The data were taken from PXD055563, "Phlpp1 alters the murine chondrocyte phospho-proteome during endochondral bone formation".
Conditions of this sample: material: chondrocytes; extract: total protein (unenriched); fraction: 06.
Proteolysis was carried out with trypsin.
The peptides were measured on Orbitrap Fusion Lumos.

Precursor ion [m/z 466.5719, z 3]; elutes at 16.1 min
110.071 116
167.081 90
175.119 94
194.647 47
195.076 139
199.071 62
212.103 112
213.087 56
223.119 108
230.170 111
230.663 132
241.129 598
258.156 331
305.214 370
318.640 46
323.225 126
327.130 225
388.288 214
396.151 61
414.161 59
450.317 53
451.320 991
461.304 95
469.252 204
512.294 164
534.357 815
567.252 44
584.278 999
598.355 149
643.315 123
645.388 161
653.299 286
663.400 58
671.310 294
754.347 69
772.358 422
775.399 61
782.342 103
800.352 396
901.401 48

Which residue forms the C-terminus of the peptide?
Lysine, K.

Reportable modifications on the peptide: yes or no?
Yes, the peptide carries oxidation on M8 and a TMTpro tag on K9.

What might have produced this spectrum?
1) TRPNDSEM[Oxidation]K[TMTpro]	high

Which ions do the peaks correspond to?
mz,ion
212.103,internal PN
241.129,b2-NH3
258.156,b2
305.214,intact tag
327.130,internal PND
414.161,internal PNDS
451.320,y1
469.252,b4
534.357,y2-CH4SO
567.252,b5-NH3
584.278,b5
598.355,y2
643.315,a6
653.299,b6-H2O
663.400,y3-CH4SO
671.310,b6
772.358,a7
782.342,b7-H2O
800.352,b7

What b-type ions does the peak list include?
b2, b4, b5, b6 and b7.

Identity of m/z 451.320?
m/z 451.320 is assigned as y1, that is, the last residue (K), charge 1+.

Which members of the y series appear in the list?
y1 and y2.

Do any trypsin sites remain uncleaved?
Missed cleavages: none.